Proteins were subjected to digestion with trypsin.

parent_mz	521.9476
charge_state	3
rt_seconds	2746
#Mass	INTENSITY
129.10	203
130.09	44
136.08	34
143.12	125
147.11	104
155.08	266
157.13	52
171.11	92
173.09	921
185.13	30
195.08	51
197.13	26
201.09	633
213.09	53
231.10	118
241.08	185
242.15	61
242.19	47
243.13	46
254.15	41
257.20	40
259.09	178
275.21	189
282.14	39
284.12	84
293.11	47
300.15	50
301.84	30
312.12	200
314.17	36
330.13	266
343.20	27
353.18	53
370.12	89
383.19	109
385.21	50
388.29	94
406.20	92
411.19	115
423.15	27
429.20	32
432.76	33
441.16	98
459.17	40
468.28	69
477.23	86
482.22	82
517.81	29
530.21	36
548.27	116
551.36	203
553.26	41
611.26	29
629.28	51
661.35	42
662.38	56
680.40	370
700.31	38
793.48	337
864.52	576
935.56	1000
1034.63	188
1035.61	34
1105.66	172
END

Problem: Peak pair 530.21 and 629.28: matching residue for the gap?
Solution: For a gap of 99.07, the match is valine (V), with residue mass 99.07.

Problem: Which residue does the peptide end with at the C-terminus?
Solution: K, that is, lysine.

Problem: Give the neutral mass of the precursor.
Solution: Applying (m/z − 1.00728) × 3 yields 1562.821 Da.

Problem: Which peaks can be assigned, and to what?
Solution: 935.56: y8+, 173.09: a2+, 201.09: b2+, 864.52: y7+, 680.40: y5+, 793.48: y6+, 330.13: b3+, 551.36: y4+, 129.10: y1-H2O+, 312.12: b3-H2O+, 275.21: y2+, 1034.63: y9+, 241.08: int EE-H2O, 259.09: int EE, 1105.66: y10+, 143.12: int AV-CO, 231.10: int EE-CO, 147.11: y1+, 441.16: b4-H2O+, 388.29: y3+, 171.11: int AV, 406.20: int IEY, 477.23: int AIEY, 468.28: y8++, 242.15: int AVA, 662.38: y5-H2O+, 157.13: int AI-CO, 629.28: b6+, 300.15: int EAV, 385.21: int AAIE, 242.19: int IK, 293.11: int EY, 243.13: int IE, 130.09: y1-NH3+, 257.20: y2-H2O+, 459.17: b4+, 282.14: int EAV-H2O, 700.31: b7+, 314.17: int AIE, 530.21: b5+, 136.08: imm. Y, 432.76: y7++, 429.20: int EEAV, 185.13: int AI, 611.26: b6-H2O+, 517.81: y9++

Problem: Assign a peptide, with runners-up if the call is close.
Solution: AEEEAVAAIEYIKK - secure

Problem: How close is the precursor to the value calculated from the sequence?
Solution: theoretical_mz=521.9470; error=+1.1 ppm.